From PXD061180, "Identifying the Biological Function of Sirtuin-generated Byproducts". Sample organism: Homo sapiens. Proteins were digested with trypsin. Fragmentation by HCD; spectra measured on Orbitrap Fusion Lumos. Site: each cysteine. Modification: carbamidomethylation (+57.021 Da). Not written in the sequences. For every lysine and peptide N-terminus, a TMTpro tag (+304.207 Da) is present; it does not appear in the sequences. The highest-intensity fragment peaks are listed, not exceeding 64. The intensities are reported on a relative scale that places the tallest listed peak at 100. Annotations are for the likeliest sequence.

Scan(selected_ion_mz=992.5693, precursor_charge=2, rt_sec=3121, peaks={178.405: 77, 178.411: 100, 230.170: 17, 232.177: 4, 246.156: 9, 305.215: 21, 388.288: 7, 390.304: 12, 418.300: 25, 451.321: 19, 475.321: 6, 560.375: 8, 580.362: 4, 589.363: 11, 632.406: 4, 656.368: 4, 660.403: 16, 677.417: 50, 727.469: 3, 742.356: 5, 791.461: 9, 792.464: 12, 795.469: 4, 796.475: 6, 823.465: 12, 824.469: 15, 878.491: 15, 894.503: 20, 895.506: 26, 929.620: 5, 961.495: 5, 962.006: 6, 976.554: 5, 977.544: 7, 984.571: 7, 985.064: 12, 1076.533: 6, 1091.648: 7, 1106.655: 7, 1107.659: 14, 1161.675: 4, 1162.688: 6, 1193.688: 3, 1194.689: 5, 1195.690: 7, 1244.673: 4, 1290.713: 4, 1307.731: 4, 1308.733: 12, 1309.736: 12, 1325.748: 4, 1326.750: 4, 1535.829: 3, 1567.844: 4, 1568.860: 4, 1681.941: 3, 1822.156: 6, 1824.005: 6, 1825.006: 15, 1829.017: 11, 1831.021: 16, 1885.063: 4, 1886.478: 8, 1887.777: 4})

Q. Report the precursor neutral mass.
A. M = (m/z − 1.00728) × 2 = 1983.124 Da.

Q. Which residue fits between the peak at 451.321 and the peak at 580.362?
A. Peak-to-peak difference 129.041; matches glutamate (E), residue mass 129.043.

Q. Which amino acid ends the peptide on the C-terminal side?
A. Lysine, written K.

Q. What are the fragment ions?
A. 305.22 [intact tag], 390.30 [a(1)+], 418.30 [b(1)+], 451.32 [y(1)+], 475.32 [b(2)+], 580.36 [y(2)+], 589.36 [b(3)+], 632.41 [a(4)+], 660.40 [b(4)+], 677.42 [y(3)+], 791.46 [y(4)+], 795.47 [a(5)+], 823.47 [b(5)+], 878.49 [y(5)+], 894.50 [b(6)+], 976.55 [b(7)-NH3+], 1106.66 [b(8)+], 1161.68 [y(8)+], 1193.69 [b(9)+], 1290.71 [b(10)-NH3+], 1307.73 [b(10)+]

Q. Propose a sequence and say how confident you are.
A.
1) IGNAYAVLSNPEK (near certain, 99%)